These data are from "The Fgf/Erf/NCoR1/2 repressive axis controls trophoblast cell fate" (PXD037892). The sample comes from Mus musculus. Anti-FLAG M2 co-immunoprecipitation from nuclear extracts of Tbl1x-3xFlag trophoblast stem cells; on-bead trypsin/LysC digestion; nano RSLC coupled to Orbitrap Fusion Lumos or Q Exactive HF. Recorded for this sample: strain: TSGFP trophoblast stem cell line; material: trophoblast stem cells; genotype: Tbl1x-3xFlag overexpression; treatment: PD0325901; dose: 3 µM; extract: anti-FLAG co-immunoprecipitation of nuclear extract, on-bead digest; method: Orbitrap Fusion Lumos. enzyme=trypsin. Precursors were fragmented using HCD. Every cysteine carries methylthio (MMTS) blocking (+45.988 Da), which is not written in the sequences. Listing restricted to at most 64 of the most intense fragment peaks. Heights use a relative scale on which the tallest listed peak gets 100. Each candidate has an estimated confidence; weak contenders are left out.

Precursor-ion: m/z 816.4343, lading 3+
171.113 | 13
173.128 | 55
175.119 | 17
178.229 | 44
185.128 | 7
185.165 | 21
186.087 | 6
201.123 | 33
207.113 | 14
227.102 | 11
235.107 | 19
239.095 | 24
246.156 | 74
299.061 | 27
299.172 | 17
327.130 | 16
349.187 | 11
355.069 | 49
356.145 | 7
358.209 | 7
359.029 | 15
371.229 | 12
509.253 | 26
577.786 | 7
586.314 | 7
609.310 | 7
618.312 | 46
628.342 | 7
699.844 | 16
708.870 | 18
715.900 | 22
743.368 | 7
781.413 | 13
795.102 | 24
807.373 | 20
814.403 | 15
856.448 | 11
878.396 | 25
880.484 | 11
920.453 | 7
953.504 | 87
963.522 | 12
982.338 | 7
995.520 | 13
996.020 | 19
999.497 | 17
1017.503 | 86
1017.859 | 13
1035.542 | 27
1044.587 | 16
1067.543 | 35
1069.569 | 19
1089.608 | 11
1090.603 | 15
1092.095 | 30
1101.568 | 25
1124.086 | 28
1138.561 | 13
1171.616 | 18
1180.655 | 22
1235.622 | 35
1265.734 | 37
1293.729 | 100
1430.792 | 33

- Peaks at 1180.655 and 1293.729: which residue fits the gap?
  The match is leucine or isoleucine (L/I): gap 113.074, residue mass 113.084.

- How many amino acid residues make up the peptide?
  23 amino acid residues.

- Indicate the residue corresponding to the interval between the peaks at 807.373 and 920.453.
  The gap equals 113.080 and corresponds to leucine or isoleucine (L/I), which has a residue mass of 113.084.

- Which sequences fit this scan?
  {"SIIGSPGRPFPALHPLDIM[Oxidation]ADAR": "99%"}

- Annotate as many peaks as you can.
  {"int IG": 171.113, "a2": 173.128, "y1": 175.119, "int AL": 185.128, "b2": 201.123, "y2": 246.156, "b4": 371.229, "y9^2": 509.253, "y10^2": 577.786, "y6-CH4SO": 628.342, "b14^2": 715.900, "y7-CH4SO": 743.368, "precursor-CH4SO^3": 795.102, "y7": 807.373, "y8-CH4SO": 856.448, "y8": 920.453, "y9-CH4SO": 953.504, "y18-CH4SO^2": 963.522, "y18^2": 995.520, "y18^2 isotope": 996.020, "y9-H2O": 999.497, "y9": 1017.503, "b20-NH3^2": 1035.542, "y20^2": 1067.543, "y21-CH4SO^2": 1092.095, "b21^2": 1101.568, "y21^2": 1124.086, "y22-H2O^2": 1171.616, "b12": 1180.655, "a13": 1265.734, "b13": 1293.729, "b14": 1430.792}

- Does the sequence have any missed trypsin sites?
  There are none.

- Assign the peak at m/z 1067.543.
  The peak at m/z 1067.543 comes from y20^2, that is, the last 20 residues (GSPGRPFPALHPLDIMADAR), charge 2+.